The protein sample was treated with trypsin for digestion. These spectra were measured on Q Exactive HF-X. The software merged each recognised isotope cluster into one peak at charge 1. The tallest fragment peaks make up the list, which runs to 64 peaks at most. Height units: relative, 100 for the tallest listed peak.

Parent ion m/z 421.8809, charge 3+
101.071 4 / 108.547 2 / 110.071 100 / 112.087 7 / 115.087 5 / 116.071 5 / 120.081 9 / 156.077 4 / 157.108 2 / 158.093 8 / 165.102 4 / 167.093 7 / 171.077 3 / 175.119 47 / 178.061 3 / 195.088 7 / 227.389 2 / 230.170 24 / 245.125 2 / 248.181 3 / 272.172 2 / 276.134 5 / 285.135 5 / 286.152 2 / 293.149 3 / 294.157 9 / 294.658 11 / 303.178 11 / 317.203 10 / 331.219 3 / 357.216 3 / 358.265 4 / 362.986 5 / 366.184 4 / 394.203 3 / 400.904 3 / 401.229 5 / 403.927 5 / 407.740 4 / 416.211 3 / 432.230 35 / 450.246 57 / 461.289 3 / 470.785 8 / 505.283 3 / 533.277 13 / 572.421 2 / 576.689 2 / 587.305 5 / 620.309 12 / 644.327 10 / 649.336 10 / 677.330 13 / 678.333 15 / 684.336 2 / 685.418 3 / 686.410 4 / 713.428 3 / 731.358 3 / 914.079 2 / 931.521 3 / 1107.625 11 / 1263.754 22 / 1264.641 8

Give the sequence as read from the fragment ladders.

With a charge of 3+, the precursor at m/z 421.8809 amounts to 1262.621 Da as a neutral molecule.

From the C-terminus, the y series, with water plus one proton (19.018) as its origin:
y1 175.119: +156.101 = R
y2 303.178: +128.059 = Q
y3 450.246: +147.068 = F
y4 587.305: +137.059 = H
y5 644.327: +57.022 = G
y6 731.358: +87.031 = S
MH+ exceeds the last y ion by 532.27, corresponding to a gap of unknown composition

b fragments, read from the N-terminus, starting with one proton (1.007):
b1 317.203: +316.196 = S with the terminal +229.16
b2 432.230: +115.027 = D
b3 533.277: +101.047 = T
b4 620.309: +87.032 = S
b5 677.330: +57.021 = G

The peptide assignment is (tmt)-SDTSGHFQR, for which the calculated mass is 1262.621 Da.

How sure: very high
Ions assigned:
* 175.119 = y1
* 303.178 = y2
* 450.246 = y3
* 587.305 = y4
* 294.157 = y4(2+)
* 644.327 = y5
* 731.358 = y6
* 366.184 = y6(2+)
* 317.203 = b1
* 432.230 = b2
* 533.277 = b3
* 620.309 = b4
* 677.330 = b5
* 157.108 = y1-H2O
* 158.093 = y1-NH3
* 286.152 = y2-NH3
* 505.283 = a3
* 649.336 = a5
* 167.093 = internal GH-CO
* 195.088 = internal GH
* 276.134 = internal FQ
* 285.135 = internal HF
* 101.071 = Q immonium
* 110.071 = H immonium
* 112.087 = R-NH3 immonium
* 120.081 = F immonium
* 230.170 = cleaved tag